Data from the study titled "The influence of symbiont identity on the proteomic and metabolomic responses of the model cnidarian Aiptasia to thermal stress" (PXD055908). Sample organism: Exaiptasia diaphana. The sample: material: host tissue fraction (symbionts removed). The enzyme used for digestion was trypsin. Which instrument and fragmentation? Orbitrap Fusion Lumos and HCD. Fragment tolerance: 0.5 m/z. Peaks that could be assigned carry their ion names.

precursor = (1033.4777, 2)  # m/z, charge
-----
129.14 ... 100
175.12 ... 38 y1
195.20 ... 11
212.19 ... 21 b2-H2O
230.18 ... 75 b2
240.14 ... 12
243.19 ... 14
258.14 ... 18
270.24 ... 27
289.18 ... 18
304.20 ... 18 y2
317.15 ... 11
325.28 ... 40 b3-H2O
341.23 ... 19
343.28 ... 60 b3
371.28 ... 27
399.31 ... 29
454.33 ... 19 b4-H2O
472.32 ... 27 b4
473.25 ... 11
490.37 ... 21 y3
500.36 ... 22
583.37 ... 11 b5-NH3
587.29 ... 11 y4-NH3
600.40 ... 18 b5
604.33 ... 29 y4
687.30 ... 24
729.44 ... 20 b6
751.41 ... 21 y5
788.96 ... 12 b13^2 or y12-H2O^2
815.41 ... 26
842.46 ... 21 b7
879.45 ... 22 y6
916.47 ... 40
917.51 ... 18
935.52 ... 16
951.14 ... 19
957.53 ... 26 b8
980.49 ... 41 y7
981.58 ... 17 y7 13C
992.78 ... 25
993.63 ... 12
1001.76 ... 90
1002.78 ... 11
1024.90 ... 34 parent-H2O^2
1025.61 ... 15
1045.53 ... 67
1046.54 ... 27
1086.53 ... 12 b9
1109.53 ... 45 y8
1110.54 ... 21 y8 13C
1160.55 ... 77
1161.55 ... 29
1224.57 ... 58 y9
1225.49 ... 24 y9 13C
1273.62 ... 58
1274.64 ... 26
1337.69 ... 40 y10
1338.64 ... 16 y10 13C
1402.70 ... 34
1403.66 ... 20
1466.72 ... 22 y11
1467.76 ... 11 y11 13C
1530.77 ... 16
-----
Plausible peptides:
* TKLEQELDETQM(+15.99)NWER, probability 0.99
Monoisotopic mass: 2064.9422 Da | Error: -0.7 ppm | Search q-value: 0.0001 | Order not fixed by the main ion series: T1-K2